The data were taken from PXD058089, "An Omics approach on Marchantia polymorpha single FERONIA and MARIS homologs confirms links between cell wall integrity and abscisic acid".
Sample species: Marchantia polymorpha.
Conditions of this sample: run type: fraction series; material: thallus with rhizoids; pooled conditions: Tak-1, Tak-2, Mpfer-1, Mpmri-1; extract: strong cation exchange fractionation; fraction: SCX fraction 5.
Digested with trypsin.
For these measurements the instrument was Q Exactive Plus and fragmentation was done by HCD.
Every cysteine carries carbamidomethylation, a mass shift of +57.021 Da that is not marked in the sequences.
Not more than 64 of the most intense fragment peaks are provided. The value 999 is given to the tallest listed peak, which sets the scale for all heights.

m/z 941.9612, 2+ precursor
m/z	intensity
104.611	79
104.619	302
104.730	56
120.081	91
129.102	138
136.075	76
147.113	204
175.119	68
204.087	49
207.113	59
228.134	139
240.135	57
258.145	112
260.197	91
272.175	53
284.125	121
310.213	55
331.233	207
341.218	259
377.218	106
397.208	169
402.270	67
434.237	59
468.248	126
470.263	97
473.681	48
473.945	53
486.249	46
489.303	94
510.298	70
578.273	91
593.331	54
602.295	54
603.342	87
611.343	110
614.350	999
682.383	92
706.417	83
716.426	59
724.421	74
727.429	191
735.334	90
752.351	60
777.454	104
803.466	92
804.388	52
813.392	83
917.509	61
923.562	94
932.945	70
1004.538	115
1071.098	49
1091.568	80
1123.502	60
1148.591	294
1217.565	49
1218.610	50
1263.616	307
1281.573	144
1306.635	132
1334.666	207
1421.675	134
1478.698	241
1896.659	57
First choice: LGSFGSAN[+0.9840]GSSNSLNSAAIK
How sure: firm, 99%
Formula: C78H127N23O31 | Theoretical neutral mass: 1881.9068 Da | Mass error: +0.5 ppm | Share of listed intensity explained: 40%
Fragment annotation:
mz,ion
1263.616,y13+
1148.591,y12+
1478.698,y16+
1334.666,y14+
331.233,y3+
147.113,y1+
129.102,y1-H2O+
1421.675,y15+
1004.538,y10+
258.145,b3+
489.303,y5+
803.466,y8+
260.197,y2+
120.081,imm F
735.334,b8+
603.342,y6+
813.392,y17++
1091.568,y11+
932.945,parent-H2O++
402.270,y4+
917.509,y9+
716.426,y7+
240.135,b3-H2O+
602.295,b7-H2O+
804.388,y17-H2O++